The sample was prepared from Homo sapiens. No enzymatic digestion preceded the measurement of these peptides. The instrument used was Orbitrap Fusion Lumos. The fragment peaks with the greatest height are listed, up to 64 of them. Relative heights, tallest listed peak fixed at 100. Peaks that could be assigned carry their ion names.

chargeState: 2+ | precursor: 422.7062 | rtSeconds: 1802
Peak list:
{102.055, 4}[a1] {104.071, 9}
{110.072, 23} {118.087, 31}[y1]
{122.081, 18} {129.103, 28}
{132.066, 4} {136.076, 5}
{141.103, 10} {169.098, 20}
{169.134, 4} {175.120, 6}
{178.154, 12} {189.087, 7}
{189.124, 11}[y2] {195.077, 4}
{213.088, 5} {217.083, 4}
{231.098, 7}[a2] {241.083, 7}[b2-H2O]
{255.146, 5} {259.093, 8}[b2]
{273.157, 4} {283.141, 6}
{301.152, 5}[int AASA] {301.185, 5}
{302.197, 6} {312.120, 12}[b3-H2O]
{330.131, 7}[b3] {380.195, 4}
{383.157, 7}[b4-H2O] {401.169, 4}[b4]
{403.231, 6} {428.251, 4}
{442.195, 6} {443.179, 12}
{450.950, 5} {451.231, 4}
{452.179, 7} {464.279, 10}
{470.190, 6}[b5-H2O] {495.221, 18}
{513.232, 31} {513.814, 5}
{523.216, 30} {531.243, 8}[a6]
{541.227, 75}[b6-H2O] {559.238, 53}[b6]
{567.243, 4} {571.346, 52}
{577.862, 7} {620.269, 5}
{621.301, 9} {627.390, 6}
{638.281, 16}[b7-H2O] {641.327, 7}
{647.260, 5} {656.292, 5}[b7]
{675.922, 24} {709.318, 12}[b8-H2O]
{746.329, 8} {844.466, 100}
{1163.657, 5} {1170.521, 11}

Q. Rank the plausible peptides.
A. EEAASAPAV (high)

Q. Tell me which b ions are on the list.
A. b2, b3, b4, b6 and b7.

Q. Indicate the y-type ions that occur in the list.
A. y1 and y2.